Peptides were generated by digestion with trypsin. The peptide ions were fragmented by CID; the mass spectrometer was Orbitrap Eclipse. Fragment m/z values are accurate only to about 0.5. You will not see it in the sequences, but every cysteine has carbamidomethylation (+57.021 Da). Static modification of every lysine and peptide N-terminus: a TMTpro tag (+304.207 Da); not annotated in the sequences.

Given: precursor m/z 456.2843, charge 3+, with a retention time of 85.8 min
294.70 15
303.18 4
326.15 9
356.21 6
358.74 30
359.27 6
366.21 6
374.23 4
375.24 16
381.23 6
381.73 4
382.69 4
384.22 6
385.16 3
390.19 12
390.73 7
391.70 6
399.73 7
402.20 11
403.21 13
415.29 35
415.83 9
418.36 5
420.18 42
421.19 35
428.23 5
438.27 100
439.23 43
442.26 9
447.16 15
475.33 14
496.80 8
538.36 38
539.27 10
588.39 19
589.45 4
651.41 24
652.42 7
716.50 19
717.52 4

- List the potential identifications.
  LGIQLYSLR (firm)

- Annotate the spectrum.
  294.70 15 unknown
303.18 4 unknown
326.15 9 y5++
356.21 6 unknown
358.74 30 b4++
359.27 6 unknown
366.21 6 unknown
374.23 4 unknown
375.24 16 y3
381.23 6 unknown
381.73 4 unknown
382.69 4 unknown
384.22 6 unknown
385.16 3 unknown
390.19 12 y6++
390.73 7 unknown
391.70 6 unknown
399.73 7 unknown
402.20 11 unknown
403.21 13 unknown
415.29 35 b5++
415.83 9 unknown
418.36 5 b1
420.18 42 unknown
421.19 35 unknown
428.23 5 unknown
438.27 100 unknown
439.23 43 unknown
442.26 9 unknown
447.16 15 unknown
475.33 14 b2 or y8++
496.80 8 b6++
538.36 38 y4
539.27 10 y4 isotope
588.39 19 b3
589.45 4 b3 isotope
651.41 24 y5
652.42 7 y5 isotope
716.50 19 b4
717.52 4 b4 isotope